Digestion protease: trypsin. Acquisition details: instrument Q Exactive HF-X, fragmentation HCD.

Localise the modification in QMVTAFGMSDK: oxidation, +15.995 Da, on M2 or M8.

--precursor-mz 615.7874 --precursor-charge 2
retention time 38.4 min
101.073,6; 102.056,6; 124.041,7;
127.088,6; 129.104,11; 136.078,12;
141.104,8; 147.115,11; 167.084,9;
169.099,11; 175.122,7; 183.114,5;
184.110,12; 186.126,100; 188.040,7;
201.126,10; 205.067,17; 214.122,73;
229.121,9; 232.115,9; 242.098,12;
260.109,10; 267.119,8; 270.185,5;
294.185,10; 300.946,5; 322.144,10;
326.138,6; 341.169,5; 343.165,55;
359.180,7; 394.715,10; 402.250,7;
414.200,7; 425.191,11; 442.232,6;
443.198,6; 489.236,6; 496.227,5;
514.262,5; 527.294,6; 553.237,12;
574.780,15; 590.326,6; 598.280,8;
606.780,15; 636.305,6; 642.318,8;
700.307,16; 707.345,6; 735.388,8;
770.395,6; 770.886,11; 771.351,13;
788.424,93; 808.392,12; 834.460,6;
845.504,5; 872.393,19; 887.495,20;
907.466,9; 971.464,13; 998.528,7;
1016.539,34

y6 at 700.307, y8 at 872.393 and y9 at 971.464 can be matched with the modification on M8, but not with it on M2. The modification sits at M8, so the peptide is QMVTAFGM(+15.99)SDK.

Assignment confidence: 0.99
Fragment annotation:
| m/z | ion |
|---|---|
| 101.073 | a1 |
| 129.104 | y1-H2O |
| 147.115 | y1 |
| 232.115 | a2 |
| 242.098 | b2-H2O |
| 260.109 | b2 |
| 341.169 | b3-H2O |
| 359.180 | b3 |
| 443.198 | b4-NH3 |
| 489.236 | y5-CH4SO |
| 553.237 | y5 |
| 606.780 | parent-H2O 2+ |
| 636.305 | y6-CH4SO |
| 700.307 | y6 |
| 707.345 | y7-CH4SO |
| 771.351 | y7 |
| 808.392 | y8-CH4SO |
| 872.393 | y8 |
| 907.466 | y9-CH4SO |
| 971.464 | y9 |
Likely interfering peptide: NVEVPTSQLDK [z=2] - b2 214.122, b3 343.165, b4 442.232, y5 590.326, y7 788.424, y8 887.495, y9 1016.539